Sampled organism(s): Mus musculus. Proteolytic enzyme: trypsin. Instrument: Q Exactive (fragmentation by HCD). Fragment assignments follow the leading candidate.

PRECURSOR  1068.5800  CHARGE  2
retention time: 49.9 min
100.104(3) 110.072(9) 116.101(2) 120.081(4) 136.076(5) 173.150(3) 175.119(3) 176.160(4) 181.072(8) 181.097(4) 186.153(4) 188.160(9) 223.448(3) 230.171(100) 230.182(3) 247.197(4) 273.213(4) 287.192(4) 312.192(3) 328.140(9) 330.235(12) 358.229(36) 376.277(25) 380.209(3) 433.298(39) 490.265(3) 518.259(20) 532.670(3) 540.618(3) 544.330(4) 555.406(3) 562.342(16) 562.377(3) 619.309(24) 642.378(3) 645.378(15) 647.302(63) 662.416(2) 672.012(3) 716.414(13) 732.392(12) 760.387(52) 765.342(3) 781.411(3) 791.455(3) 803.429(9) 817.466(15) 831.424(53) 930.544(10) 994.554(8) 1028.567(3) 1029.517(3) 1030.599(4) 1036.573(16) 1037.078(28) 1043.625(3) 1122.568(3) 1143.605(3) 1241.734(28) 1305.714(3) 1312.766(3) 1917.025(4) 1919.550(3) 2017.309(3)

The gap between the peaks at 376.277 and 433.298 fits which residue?
The spacing comes out at 57.021. That corresponds to glycine (G), residue mass 57.021.

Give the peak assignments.
230.171 cleaved tag
312.192 internal PTL
330.235 a1
358.229 b1
376.277 y1
433.298 y2
490.265 a2
518.259 b2
544.330 y3-H2O
562.342 y3
619.309 a3
645.378 y4-CH4SO
647.302 b3
716.414 y5-CH4SO
732.392 a4
760.387 b4
803.429 a5
817.466 y6-CH4SO
831.424 b5
930.544 y7-CH4SO
994.554 y7
1029.517 b7
1036.573 precursor-CH4SO++
1037.078 precursor-CH4SO++ isotope
1043.625 y8-CH4SO
1241.734 y10-CH4SO
1312.766 y11-CH4SO

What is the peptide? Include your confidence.
1. (tmt)-QC(cam)ELAPTLLTAM(ox)EGK(tmt) (prob. 99%)

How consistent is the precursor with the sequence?
Computed m/z 1068.5759, giving +3.9 ppm error.